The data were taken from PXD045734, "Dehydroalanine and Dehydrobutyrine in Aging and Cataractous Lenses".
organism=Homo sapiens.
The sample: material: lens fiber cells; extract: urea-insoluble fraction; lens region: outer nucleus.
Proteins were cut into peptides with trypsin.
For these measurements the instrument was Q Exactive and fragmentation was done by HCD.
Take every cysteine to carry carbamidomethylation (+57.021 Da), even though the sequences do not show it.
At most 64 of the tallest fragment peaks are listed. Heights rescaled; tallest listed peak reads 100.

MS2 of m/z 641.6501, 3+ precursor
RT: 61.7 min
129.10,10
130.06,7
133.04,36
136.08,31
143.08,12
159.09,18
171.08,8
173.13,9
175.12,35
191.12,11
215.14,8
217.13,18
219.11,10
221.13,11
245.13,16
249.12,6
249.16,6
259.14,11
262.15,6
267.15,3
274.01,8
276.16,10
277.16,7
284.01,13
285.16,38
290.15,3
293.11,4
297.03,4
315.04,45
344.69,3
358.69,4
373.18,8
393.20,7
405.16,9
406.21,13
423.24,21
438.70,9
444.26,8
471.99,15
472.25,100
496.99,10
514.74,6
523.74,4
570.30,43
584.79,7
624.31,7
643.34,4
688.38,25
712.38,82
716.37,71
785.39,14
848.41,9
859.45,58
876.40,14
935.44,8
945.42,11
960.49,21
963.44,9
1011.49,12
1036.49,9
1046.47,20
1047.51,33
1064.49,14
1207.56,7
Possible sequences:
#1 N(+0.98)RTVPFCSTFAAFFTR: 98%
Modifications: deamidation on N1 | Calculated monoisotopic mass: 1921.9145 Da | Precursor mass error: +7.3 ppm | Matched intensity: 73% | Bonds covered: 12 of 15 | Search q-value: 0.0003 | Residues the ladder does not order: N1-T3
Labelled peaks:
ion	m/z
b4	472.25
y6	712.38
b6	716.37
y7	859.45
y4	570.30
b5++	285.16
Imm-C(cam)	133.04
y1	175.12
a6	688.38
y3	423.24
y8	960.49
b9-H2O	1046.47
internal-PF-CO	217.13
internal-PF	245.13
b7	876.40
b9	1064.49
y3-NH3	406.21
internal-AA	143.08
y2-NH3	259.14
internal-FA-CO	191.12
internal-TF-CO	221.13
b8-H2O	945.42
internal-FA	219.11
y2	276.16
b7++	438.70
a7	848.41
a9	1036.49
internal-PFC	405.16
b8	963.44
a8	935.44
a4	444.26
b3	373.18
y10	1207.56
y5-NH3	624.31
internal-TF	249.12
b6++	358.69
b9-H2O++	523.74
internal-FAA	290.15